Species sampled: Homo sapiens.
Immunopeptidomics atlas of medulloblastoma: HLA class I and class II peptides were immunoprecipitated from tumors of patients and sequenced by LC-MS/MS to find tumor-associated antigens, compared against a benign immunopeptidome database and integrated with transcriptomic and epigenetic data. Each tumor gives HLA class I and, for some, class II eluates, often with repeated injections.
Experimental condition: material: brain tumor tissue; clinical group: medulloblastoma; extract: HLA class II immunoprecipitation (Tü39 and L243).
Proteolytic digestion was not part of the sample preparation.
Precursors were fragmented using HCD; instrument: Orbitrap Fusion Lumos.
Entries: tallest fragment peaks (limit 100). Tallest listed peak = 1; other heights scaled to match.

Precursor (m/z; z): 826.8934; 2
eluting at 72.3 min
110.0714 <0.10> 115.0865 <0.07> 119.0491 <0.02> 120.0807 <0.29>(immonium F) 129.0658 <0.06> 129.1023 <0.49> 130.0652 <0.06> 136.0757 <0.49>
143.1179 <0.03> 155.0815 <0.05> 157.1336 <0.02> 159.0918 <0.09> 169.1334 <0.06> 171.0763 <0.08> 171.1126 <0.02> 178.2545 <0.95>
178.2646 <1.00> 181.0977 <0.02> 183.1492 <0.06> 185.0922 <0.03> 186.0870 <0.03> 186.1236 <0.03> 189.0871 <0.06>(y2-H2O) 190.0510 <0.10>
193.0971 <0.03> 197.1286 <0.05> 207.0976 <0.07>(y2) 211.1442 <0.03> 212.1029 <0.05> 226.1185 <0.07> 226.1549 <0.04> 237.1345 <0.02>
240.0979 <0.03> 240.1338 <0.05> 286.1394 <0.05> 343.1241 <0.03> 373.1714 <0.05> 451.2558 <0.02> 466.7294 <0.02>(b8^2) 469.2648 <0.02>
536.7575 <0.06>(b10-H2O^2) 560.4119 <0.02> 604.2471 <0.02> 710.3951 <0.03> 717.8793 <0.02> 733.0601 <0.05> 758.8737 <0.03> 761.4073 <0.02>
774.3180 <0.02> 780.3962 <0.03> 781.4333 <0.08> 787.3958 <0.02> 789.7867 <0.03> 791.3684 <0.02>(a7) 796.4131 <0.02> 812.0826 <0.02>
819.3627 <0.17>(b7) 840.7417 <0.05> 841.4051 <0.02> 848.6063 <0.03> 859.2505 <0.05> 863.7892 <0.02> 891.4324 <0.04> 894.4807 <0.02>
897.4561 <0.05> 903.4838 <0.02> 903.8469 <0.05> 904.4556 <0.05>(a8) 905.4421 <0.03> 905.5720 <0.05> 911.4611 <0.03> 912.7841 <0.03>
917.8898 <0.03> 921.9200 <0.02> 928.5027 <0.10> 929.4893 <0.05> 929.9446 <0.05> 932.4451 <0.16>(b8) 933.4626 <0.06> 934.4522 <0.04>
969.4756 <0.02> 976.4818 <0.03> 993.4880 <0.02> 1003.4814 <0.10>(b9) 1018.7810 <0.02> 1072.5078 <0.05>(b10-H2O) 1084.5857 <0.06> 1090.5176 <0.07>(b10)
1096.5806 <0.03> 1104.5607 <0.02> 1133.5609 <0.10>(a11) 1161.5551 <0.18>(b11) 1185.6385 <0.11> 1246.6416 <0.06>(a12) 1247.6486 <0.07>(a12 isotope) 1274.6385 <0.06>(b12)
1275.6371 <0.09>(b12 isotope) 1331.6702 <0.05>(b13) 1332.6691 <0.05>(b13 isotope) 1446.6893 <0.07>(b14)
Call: DRPSFSEIASALGDST
Confidence in the match: almost certain
Close rivals: n/a
Chemical formula: C69H109N19O28
Calculated monoisotopic mass: 1651.7689 Da
Precursor error: +2.0 ppm
Order taken from the database: D1-E7, S15-T16